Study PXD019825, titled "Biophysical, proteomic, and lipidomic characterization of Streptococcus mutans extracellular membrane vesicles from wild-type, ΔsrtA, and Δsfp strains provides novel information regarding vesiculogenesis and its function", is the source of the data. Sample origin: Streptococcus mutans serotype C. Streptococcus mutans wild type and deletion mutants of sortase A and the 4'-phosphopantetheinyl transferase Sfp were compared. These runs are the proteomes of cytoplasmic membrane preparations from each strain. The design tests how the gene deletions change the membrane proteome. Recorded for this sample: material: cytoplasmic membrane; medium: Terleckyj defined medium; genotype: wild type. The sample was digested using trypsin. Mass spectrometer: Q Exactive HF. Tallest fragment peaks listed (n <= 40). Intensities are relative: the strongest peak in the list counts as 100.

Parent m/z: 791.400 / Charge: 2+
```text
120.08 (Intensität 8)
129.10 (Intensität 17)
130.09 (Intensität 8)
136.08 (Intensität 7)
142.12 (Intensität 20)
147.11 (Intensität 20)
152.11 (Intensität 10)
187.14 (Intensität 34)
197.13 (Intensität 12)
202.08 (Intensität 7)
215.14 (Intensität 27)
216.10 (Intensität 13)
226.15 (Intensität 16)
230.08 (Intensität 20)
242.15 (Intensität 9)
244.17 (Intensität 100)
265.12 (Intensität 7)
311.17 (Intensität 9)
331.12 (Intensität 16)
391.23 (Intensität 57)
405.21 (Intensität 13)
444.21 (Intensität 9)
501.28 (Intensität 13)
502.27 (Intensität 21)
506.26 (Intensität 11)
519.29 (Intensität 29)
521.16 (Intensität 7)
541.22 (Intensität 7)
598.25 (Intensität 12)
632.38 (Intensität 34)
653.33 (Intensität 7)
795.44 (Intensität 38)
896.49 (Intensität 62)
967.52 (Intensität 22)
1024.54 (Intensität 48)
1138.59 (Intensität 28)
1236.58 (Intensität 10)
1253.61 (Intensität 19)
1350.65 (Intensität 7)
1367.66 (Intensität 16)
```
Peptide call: LTNDNGATYIQFPK
Est. probability: 99%
Modifications: none
Monoisotopic mass: 1580.7835 Da
Intensity explained: 94%
Bond coverage: 12 of 13
Protein: PTS mannose/fructose/sorbose transporter family subunit IID (IGS65_009085, A0AAX1K2R3)
Residues whose order the peaks leave open: L1-T2
Fragment matches: 120.08 is imm(F); 129.10 is y1-H2O; 130.09 is y1-NH3; 136.08 is imm(Y); 147.11 is y1; 187.14 is a2; 197.13 is b2-H2O; 202.08 is int. ND-CO; 215.14 is b2; 216.10 is int. TN; 226.15 is y2-H2O; 230.08 is int. ND; 242.15 is int. IQ; 244.17 is y2; 265.12 is int. TY; 311.17 is b3-H2O; 331.12 is int. TND; 391.23 is y3; 405.21 is int. YIQ; 444.21 is b4; 501.28 is y4-H2O; 502.27 is y4-NH3; 506.26 is int. TYIQ; 519.29 is y4; 541.22 is b5-NH3; 598.25 is b6-NH3; 632.38 is y5; 795.44 is y6; 896.49 is y7; 967.52 is y8; 1024.54 is y9; 1138.59 is y10; 1236.58 is y11-NH3; 1253.61 is y11; 1367.66 is y12